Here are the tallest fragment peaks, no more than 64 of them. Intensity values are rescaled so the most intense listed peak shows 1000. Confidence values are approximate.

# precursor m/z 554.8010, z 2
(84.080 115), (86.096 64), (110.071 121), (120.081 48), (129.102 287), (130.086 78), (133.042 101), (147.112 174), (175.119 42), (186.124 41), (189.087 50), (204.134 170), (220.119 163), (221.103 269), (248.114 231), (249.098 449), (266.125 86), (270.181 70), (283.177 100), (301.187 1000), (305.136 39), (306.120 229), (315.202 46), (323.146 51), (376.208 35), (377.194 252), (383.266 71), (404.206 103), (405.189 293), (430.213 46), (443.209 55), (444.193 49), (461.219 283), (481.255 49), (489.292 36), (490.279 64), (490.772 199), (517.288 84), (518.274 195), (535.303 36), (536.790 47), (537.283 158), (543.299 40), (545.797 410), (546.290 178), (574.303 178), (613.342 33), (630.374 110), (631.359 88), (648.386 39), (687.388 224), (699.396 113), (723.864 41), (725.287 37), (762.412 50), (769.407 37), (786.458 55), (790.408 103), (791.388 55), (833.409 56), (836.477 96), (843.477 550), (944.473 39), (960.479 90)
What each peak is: 301.187 = y3, 843.477 = y8, 249.098 = b2-NH3, 545.797 = precursor-H2O²⁺, 405.189 = b4-NH3, 129.102 = y1-H2O, 461.219 = y4, 248.114 = b2-H2O, 306.120 = b3-NH3, 687.388 = y6, 490.772 = y9²⁺, 518.274 = b5-NH3, 546.290 = precursor-NH3²⁺, 574.303 = y5, 147.112 = y1, 204.134 = y2, 110.071 = Imm-H, 84.080 = Imm-K-NH3, 630.374 = b6-H2O, 404.206 = b4-H2O, 790.408 = b7-H2O, 133.042 = Imm-C(cam), 283.177 = y3-H2O, 631.359 = b6-NH3, 266.125 = b2, 517.288 = b5-H2O, 130.086 = y1-NH3, 383.266 = internal GVIL, 270.181 = internal GVI, 86.096 = Imm-L/I, 443.209 = y4-H2O, 791.388 = b7-NH3, 786.458 = y7, 323.146 = b3, 444.193 = y4-NH3, 186.124 = y2-H2O, 944.473 = b9-H2O, 305.136 = b3-H2O, 648.386 = b6, 535.303 = b5
Top hit: QHGVILC[Carbamidomethyl]PGK [99%]
PTMs: carbamidomethylation on C7 | Elemental formula: C48H81N15O13S | Precursor error: +1.4 ppm | Intensity explained: 78% | Bond coverage: 9 of 9 | Order not shown by the fragments: none

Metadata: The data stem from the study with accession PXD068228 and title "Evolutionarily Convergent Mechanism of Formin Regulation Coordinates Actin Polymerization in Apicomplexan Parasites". The biological material was derived from Toxoplasma gondii ME49. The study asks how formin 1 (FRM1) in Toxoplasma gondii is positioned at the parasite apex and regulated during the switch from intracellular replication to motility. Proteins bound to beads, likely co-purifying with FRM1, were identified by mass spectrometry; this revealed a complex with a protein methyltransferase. Experimental condition: strain: ME49; extract: in-gel tryptic digest. For digestion, trypsin was used. The data come from Orbitrap Eclipse.